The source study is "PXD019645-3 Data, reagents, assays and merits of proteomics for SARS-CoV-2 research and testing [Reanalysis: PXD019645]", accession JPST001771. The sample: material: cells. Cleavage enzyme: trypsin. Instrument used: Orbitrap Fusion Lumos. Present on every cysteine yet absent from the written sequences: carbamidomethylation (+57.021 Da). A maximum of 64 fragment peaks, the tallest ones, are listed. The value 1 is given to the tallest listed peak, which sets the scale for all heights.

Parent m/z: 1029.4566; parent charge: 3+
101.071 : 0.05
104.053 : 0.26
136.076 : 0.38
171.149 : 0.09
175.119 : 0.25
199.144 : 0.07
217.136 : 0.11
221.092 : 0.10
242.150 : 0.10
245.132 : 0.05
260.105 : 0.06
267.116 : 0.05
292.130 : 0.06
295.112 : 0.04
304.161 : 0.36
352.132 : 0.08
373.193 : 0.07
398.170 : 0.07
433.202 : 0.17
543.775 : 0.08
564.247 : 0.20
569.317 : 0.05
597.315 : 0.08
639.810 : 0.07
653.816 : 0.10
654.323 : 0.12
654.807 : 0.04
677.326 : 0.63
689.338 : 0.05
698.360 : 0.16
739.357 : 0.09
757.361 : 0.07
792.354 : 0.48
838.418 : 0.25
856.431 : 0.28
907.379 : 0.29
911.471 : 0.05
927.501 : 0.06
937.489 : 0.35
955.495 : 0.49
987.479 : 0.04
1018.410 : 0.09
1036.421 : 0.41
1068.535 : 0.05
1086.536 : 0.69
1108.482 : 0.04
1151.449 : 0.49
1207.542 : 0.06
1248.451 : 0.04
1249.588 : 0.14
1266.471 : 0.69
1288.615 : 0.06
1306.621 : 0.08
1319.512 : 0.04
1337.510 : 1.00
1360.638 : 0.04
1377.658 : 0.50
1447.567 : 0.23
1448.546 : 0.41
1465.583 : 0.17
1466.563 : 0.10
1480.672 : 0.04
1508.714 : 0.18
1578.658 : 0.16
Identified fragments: 1337.510 (y11), 1086.536 (b10), 1266.471 (y10), 677.326 (y5), 1377.658 (b13), 1151.449 (y9), 955.495 (b9), 792.354 (y6), 1448.546 (y12-NH3), 1036.421 (y8), 136.076 (imm Y), 304.161 (y2), 937.489 (b9-H2O), 907.379 (y7), 856.431 (b8), 104.053 (imm M), 175.119 (y1), 838.418 (b8-H2O), 1447.567 (y12-H2O), 564.247 (y4), 1508.714 (b14), 433.202 (y3), 1465.583 (y12), 698.360 (b6), 1578.658 (y13), 1249.588 (b11), 654.323 (b12^2 iso1), 217.136 (int(ML-CO)), 242.150 (int(LQ)), 653.816 (b12^2), 221.092 (int(YG)), 171.149 (a2), 1018.410 (y8-H2O), 1306.621 (b12), 352.132 (int(MYG)), 597.315 (b5), 543.775 (b10^2), 199.144 (b2), 1288.615 (b12-H2O), 260.105 (int(GAM)), 927.501 (a9), 292.130 (int(YGA)), 245.132 (int(ML)), 101.071 (imm Q), 689.338 (b13^2), 569.317 (a5), 267.116 (int(MY-CO)), 1068.535 (b10-H2O), 295.112 (int(MY)), 1360.638 (b13-NH3), 1319.512 (y11-H2O), 1248.451 (y10-H2O)
Match: VVFNHTGTVMYGAMLQADDEDDLMEER
Posterior probability: 0.99
Molecular formula: C130H200N34O47S3 | Calculated mass: 3085.3467 Da | Precursor mass error: +0.4 ppm | Matched intensity: 94% | Cleavages seen: 22 of 26 | Neutral mass: 3085.348 Da | Order not fixed by the main ion series: F3-H5, G7-T8